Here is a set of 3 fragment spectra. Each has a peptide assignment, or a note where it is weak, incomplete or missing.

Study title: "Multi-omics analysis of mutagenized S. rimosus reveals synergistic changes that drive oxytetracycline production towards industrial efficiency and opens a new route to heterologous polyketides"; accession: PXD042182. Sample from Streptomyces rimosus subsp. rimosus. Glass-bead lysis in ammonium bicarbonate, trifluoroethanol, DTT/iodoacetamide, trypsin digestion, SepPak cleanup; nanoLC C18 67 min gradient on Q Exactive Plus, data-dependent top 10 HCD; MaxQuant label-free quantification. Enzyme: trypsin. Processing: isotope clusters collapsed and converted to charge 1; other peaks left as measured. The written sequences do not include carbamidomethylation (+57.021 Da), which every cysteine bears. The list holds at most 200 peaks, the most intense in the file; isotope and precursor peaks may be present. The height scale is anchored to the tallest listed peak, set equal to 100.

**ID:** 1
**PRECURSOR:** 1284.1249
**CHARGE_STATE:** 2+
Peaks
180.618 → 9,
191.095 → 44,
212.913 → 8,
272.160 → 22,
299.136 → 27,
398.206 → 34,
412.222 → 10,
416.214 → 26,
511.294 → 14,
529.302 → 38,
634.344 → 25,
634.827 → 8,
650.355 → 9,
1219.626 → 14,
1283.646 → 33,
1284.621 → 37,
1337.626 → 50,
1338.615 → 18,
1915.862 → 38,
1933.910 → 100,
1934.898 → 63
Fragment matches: none made
ID: none found

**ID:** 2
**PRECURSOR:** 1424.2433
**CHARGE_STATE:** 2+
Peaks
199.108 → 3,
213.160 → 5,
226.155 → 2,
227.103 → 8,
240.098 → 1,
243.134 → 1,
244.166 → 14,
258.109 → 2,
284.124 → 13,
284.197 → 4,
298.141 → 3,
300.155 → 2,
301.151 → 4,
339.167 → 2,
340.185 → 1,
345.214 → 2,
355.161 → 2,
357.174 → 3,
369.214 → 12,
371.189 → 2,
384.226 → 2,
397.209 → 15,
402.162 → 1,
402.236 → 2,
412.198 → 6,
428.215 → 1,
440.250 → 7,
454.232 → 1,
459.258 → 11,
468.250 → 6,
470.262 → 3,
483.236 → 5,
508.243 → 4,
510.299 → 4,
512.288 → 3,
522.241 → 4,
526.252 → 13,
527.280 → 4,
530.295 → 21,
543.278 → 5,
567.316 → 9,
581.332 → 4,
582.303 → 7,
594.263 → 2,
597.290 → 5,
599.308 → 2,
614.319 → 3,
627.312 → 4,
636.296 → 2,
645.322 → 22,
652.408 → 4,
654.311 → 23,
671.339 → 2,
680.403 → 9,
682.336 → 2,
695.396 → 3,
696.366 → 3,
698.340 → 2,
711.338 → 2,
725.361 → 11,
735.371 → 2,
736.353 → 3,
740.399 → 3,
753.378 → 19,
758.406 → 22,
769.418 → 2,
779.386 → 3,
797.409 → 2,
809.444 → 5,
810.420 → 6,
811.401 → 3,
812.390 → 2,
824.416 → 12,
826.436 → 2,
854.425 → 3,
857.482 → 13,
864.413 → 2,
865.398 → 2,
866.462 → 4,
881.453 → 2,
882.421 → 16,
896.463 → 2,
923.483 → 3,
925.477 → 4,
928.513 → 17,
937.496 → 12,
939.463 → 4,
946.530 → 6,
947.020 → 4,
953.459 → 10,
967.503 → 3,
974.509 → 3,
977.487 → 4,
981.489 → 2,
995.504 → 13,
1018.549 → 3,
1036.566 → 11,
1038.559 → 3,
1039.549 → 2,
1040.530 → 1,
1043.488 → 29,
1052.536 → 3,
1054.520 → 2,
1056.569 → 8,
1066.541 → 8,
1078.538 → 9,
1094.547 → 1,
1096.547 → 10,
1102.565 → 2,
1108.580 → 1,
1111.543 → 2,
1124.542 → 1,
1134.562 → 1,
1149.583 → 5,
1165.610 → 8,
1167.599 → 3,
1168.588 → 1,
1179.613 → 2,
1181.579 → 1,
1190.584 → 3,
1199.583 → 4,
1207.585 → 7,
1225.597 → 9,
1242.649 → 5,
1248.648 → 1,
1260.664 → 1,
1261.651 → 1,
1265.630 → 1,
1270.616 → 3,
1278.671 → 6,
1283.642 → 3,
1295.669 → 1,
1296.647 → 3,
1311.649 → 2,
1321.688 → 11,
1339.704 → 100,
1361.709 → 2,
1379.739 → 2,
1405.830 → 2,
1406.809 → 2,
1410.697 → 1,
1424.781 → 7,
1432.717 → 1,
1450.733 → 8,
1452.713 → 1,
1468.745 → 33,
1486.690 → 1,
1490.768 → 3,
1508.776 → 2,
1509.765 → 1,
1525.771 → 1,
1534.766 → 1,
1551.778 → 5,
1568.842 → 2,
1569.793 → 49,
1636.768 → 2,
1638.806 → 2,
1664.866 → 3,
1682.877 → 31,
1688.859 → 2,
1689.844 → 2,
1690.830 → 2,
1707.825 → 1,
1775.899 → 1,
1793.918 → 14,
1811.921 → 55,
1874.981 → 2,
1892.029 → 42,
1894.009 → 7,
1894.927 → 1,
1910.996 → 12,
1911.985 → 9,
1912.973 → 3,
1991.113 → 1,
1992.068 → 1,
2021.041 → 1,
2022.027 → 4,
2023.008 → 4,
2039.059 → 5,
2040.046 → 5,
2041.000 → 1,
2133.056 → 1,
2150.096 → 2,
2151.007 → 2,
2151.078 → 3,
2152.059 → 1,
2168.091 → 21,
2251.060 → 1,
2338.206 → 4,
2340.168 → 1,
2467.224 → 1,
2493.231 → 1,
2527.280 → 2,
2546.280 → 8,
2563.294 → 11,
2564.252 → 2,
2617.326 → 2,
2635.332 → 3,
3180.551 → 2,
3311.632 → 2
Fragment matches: {"512.288": "b5", "811.401": "y7", "967.503": "y8", "977.487": "y18 2+", "1094.547": "b11", "1096.547": "y9-H2O", "1102.565": "b22-NH3 2+", "1165.610": "b12", "1168.588": "y22 2+", "1260.664": "b13-H2O", "1261.651": "b13-NH3", "1278.671": "b13", "1551.778": "y14-H2O", "1569.793": "y14", "1664.866": "y15-H2O", "1682.877": "y15", "2546.280": "y24-NH3", "2563.294": "y24"}
ID: AGRNLVGPEAEALDLGAVFRALADEHR
Chance of being right: 60%
Not ruled out: n/a

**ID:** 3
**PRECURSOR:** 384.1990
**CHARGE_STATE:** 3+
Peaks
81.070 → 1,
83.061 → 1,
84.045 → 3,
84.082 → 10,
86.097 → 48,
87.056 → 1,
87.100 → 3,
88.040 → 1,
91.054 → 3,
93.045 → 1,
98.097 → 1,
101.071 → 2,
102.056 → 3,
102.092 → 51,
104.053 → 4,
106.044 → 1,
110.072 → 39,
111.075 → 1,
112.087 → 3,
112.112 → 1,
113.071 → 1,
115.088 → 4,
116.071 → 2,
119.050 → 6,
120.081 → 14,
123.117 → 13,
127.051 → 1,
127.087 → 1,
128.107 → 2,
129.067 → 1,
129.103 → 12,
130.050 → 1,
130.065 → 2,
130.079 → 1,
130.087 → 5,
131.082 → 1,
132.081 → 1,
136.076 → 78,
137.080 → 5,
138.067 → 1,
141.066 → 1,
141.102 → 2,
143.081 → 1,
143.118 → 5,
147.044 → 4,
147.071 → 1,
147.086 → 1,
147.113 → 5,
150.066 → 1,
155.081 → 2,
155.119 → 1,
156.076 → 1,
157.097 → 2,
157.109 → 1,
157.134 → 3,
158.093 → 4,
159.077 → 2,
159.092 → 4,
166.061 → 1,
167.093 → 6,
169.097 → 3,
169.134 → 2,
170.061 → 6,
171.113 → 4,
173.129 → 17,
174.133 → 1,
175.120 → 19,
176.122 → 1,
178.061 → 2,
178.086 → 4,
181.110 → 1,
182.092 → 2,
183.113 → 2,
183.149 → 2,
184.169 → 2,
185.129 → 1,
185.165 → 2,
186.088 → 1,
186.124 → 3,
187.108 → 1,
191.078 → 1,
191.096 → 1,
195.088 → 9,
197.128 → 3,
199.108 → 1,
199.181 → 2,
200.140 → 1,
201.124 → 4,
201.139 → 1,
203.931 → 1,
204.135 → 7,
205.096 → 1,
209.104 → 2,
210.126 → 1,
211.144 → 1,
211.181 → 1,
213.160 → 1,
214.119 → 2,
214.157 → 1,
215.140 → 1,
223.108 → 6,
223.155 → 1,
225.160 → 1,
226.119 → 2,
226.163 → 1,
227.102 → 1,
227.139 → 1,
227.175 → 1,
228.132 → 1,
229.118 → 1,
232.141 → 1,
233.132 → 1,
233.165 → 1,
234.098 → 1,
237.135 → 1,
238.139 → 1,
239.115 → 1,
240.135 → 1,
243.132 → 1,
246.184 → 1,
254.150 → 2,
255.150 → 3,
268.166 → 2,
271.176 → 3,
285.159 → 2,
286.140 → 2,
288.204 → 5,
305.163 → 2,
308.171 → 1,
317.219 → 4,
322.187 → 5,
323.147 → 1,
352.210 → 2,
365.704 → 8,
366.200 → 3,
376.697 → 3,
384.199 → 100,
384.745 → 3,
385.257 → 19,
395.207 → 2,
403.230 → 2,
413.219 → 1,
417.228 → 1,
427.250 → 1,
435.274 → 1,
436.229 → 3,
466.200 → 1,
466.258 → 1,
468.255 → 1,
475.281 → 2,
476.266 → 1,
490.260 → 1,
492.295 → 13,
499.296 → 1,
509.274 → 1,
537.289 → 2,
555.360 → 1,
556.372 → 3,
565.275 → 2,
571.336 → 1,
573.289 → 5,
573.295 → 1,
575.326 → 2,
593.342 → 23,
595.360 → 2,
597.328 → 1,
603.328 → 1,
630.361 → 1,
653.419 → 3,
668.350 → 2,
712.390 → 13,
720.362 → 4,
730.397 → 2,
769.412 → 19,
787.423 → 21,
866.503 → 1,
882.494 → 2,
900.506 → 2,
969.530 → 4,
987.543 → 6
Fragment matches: none made
ID: no reliable match